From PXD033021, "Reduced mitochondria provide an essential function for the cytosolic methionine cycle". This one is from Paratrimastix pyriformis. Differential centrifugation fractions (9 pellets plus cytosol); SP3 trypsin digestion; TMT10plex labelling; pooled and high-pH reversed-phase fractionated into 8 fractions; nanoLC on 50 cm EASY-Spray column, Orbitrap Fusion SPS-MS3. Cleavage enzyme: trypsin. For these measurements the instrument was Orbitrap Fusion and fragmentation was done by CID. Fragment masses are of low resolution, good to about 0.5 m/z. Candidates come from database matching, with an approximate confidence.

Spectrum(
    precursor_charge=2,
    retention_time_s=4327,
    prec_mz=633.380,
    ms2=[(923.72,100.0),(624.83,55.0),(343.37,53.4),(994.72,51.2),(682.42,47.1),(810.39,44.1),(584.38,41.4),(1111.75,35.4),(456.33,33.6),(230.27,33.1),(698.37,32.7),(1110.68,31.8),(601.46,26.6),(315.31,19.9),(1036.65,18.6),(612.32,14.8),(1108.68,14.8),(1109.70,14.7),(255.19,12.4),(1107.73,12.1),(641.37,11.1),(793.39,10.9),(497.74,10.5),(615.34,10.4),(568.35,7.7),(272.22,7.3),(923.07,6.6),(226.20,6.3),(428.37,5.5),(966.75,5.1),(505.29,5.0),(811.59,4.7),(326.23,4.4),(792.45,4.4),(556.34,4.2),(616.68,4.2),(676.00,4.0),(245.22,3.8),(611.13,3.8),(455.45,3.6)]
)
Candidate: [TMT6plex]-LLQGGPQAPR
Estimated probability: 99%
Alternative assignments: none
Modified residues: a TMT 6/10/11-plex tag on the N-terminus; Monoisotopic mass: 1264.7455 Da; Matched intensity: 68%; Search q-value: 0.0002; Protein: tRNA-splicing endonuclease positive effector (PAPYR_10549, A0ABQ8U5S2); Position in protein: 2584-2593; Protein's organism: Paratrimastix pyriformis; Neutral mass: 1264.745 Da; Residues whose order the peaks leave open: L1-L2, P6-A8, P9-R10
Annotation: 255.19: y2-17, 272.22: y2, 315.31: a1, 326.23: y3-17, 343.37: b1 or y3, 428.37: a2, 456.33: b2, 556.34: a3, 568.35: y5, 584.38: b3, 624.83: precursor-18(2+), 641.37: b4, 682.42: y7, 698.37: b5, 792.45: y8-18, 793.39: y8-17, 810.39: y8, 811.59: y8 M+1, 923.72: y9 or b7, 966.75: a8, 994.72: b8